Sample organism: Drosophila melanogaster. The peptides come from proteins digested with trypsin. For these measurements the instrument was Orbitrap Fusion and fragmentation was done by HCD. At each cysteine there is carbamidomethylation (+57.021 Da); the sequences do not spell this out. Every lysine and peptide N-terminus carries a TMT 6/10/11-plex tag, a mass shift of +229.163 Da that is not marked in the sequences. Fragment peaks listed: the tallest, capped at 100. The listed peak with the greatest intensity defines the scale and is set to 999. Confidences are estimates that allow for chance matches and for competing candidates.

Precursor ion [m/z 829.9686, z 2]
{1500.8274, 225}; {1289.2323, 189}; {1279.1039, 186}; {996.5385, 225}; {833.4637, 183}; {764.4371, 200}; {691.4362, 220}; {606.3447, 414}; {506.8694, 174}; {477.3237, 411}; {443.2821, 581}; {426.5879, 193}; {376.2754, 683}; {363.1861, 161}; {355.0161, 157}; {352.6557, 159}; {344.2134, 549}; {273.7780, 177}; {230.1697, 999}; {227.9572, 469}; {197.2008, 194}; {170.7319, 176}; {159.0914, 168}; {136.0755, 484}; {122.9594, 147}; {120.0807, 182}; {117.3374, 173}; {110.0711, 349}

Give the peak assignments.
immonium Y at 136.0755, immonium W at 159.0914, cleaved tag at 230.1697, b1 at 344.2134, y1 at 376.2754, b2 at 443.2821, y2 at 477.3237, b3 at 606.3447, b6 at 996.5385

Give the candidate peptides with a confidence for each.
NVYINYWTK
Reliability: 0.99

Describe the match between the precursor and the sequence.
The calculated m/z is 829.9690, so the error is -0.4 ppm.

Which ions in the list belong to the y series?
y1 and y2.

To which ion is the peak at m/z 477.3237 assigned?
The signal at m/z 477.3237 corresponds to y2, namely the last 2 residues (TK), charge 1+.